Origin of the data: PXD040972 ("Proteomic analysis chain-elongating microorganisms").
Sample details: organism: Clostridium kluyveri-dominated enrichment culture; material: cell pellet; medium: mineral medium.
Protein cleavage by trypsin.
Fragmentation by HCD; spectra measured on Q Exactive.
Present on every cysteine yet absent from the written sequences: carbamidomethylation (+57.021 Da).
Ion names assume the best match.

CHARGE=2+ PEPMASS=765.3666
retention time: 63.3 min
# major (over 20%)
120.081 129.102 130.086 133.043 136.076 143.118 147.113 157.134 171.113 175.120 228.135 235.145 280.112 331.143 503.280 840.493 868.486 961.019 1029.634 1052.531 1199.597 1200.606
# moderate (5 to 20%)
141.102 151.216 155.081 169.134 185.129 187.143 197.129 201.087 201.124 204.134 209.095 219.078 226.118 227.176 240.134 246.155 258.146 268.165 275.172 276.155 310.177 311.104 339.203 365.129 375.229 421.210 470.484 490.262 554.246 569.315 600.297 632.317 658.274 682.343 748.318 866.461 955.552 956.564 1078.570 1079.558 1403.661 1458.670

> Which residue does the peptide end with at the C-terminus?
Lysine (K).

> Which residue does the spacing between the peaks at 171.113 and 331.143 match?
The two peaks differ by 160.030; this matches cysteine (C) with carbamidomethylation, residue mass 160.031.

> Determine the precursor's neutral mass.
1528.719 Da, from (m/z − 1.00728) × 2.

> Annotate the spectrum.
147.113 is y1; 310.177 is y2; 554.246 is y4; 682.343 is y5; 866.461 is y7; 1052.531 is y9; 1199.597 is y10; 600.297 is y10(2+); 171.113 is b2; 331.143 is b3; 129.102 is y1-H2O; 130.086 is y1-NH3; 421.210 is y3-H2O; 143.118 is a2; 365.129 is int CFG; 120.081 is immonium F; 133.043 is immonium C(cam); 136.076 is immonium Y; 1200.606 is y10+i

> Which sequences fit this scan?
AVCFGEALKDEYK
Estimated confidence: 99%

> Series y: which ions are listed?
y1, y2, y4, y5, y7, y9 and y10.